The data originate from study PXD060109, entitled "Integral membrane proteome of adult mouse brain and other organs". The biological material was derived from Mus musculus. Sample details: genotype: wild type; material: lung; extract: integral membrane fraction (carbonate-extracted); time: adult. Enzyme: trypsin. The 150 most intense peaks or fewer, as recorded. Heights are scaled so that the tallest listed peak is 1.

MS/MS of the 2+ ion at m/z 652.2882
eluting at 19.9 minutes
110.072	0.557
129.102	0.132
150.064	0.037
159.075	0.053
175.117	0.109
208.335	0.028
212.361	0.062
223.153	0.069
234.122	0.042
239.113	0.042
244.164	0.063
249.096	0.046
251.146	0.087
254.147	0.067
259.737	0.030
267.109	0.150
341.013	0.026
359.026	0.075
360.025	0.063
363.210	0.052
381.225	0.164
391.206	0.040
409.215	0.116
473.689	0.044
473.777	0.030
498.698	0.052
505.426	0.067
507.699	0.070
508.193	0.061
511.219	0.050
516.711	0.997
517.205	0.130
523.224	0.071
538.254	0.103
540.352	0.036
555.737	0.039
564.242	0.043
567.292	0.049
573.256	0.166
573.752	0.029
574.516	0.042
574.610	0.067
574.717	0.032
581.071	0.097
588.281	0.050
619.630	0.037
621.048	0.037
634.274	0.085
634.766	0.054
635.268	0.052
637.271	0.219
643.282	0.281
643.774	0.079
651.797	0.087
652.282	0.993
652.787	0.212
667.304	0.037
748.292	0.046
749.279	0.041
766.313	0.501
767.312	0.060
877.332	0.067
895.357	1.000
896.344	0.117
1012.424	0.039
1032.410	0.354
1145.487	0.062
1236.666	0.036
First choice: GTLHEENTC[Carbamidomethyl]SR, firm
Molecular formula: C50H82N18O21S
Share of listed intensity explained: 77%
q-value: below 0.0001
From protein: Integrin beta-3 (Itgb3, O54890)
Species: Mus musculus
Stretches of unproven order: G1-T2, T8-S10
Fragment matches: 110.072 [imm. H], 159.075 [b2], 175.117 [y1], 239.113 [int. HE-CO], 244.164 [a3], 249.096 [int. HE-H2O], 254.147 [b3-H2O], 267.109 [int. HE], 381.225 [a4], 391.206 [b4-H2O], 409.215 [b4], 507.699 [y8-H2O++], 508.193 [y8-NH3++], 516.711 [y8++], 523.224 [y4], 538.254 [b5], 564.242 [y9-H2O++], 573.256 [y9++], 573.752 [y9++ 13C], 637.271 [y5], 643.282 [p-H2O++], 643.774 [p-NH3++], 652.282 [p++], 652.787 [p++ 13C], 667.304 [b6], 748.292 [y6-H2O], 749.279 [y6-NH3], 766.313 [y6], 767.312 [y6 13C], 877.332 [y7-H2O], 895.357 [y7], 1032.410 [y8], 1145.487 [y9]